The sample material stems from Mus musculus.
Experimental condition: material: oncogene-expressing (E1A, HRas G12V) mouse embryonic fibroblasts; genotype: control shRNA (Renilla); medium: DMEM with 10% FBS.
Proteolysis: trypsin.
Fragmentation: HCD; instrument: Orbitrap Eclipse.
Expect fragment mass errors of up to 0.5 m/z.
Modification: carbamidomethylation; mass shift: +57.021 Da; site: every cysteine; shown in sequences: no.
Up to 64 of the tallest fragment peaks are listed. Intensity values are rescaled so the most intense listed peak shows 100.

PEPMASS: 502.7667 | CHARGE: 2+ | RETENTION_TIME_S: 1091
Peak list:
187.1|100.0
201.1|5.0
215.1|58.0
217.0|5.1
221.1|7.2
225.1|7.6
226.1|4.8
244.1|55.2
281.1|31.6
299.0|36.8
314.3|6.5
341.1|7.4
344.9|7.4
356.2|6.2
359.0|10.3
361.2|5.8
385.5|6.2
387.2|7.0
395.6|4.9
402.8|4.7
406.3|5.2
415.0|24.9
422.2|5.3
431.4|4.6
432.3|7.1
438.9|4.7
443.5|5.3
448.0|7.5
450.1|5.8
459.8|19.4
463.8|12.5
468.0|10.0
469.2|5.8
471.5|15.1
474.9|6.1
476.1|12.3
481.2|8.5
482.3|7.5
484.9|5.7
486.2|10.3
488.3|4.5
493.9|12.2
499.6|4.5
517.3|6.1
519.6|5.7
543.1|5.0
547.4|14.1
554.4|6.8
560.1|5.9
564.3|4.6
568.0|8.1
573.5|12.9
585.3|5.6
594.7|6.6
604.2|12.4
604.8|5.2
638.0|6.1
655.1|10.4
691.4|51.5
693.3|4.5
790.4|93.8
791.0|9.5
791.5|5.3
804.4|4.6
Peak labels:
187.1 → a2
790.4 → y8
215.1 → b2
244.1 → y2
691.4 → y7
604.2 → y6
493.9 → prec-18^2+
359.0 → y3
341.1 → y3-18
314.3 → b3
517.3 → y5
488.3 → b5
First choice: TLVSSSADPK (prob. 0.99)
Molecular formula: C42H73N11O17
Monoisotopic mass: 1003.5186 Da
Error: +0.3 ppm
Intensity explained: 48%
Bond coverage: 6 of 9
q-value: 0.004
Source protein: Neutral alpha-glucosidase AB (Ganab, Q8BHN3)
Protein positions: 871-880
Taxon: Mus musculus
Precursor neutral mass: 1003.519 Da
Peptide ends: one end was not made by the enzyme
Order not fixed by the main ion series: T1-L2, S6-A7, P9-K10